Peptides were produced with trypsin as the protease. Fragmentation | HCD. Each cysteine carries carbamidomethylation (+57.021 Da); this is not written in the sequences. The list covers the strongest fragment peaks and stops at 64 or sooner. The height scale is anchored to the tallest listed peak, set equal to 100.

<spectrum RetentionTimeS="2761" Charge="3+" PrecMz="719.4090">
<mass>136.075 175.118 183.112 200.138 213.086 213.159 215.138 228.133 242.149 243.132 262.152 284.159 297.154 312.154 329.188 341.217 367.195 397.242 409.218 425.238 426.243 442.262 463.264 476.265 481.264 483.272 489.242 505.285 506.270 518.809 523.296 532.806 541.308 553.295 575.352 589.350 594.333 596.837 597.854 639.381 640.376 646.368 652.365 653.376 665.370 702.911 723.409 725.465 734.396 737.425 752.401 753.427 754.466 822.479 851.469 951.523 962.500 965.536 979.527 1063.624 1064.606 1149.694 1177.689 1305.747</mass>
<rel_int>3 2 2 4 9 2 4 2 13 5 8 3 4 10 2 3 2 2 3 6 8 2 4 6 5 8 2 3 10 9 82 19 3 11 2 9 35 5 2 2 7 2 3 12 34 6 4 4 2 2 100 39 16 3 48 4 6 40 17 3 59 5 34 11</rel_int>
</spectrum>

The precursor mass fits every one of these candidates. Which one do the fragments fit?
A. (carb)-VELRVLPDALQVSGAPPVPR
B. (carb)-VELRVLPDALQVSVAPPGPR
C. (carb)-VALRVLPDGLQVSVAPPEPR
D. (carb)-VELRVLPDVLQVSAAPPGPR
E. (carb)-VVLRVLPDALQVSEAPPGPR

Option D: (carb)-VELRVLPDVLQVSAAPPGPR.

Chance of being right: 0.98
Peak assignments: 752.401 y8 | 523.296 y5 | 1064.606 b9 | 851.469 y9 | 965.536 b8 | 594.333 y6 | 1177.689 b10 | 665.370 y7 | 532.806 b9^2 | 979.527 y10 | 242.149 int(LQ) | 653.376 b11^2 | 553.295 int(PDVLQ) | 1305.747 b11 | 312.154 int(PDV) | 506.270 y5-NH3 | 213.086 int(PD) | 589.350 b10^2 | 483.272 b8^2 | 262.152 y5^2 | 426.243 y4 | 640.376 b5 | 962.500 y10-NH3 | 702.911 b12^2 | 425.238 int(VLPD) | 1149.694 a10 | 481.264 y10-H2O^2 | 243.132 int(EL) | 215.138 int(EL-CO) | 200.138 int(QV-CO) | 652.365 int(PDVLQV) | 541.308 b4 | 341.217 int(VLQ) | 409.218 y4-NH3 | 213.159 int(VL) | 228.133 int(QV) | 329.188 y3 | 175.118 y1 | 367.195 b3-H2O | 734.396 y8-H2O | 737.425 b13-H2O^2